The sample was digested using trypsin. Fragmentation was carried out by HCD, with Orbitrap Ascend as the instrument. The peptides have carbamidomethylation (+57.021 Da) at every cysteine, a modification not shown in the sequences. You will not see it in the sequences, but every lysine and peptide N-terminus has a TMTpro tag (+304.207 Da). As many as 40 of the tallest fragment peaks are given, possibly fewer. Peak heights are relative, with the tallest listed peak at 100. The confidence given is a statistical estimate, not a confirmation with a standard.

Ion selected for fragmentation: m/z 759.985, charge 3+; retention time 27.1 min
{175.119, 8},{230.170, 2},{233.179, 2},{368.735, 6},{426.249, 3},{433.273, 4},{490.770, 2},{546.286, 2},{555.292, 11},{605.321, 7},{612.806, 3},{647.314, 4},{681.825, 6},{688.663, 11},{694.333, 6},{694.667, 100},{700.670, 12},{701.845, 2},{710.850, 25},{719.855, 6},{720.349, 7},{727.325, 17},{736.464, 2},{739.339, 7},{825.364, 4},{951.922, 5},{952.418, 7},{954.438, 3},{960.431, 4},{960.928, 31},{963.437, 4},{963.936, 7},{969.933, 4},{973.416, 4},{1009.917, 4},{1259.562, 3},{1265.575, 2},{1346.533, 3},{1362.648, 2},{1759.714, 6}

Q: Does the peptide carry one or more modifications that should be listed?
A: Yes, the peptide has phosphorylation on S5 and phosphorylation on S6.

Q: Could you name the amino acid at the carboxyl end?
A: Arginine, i.e. R.

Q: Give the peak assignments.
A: {"y(1)": 175.12, "y(3)": 736.46, "y(3)++": 368.74, "y(4)++": 426.25, "y(5)++": 490.77, "y(6)++": 555.29, "y(7)++": 612.81, "b(1)": 433.27, "b(3)": 605.32, "b(4)": 720.35, "y(6)-H2O++": 546.29, "y(8)-H3PO4++": 647.31, "parent-H3PO4+++": 727.33}

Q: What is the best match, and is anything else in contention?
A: QGDDS[+79.9663]S[+79.9663]DEEDKER - firm

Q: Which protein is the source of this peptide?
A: Syntaxin-4 (STX4, Q12846), residues 10 to 22.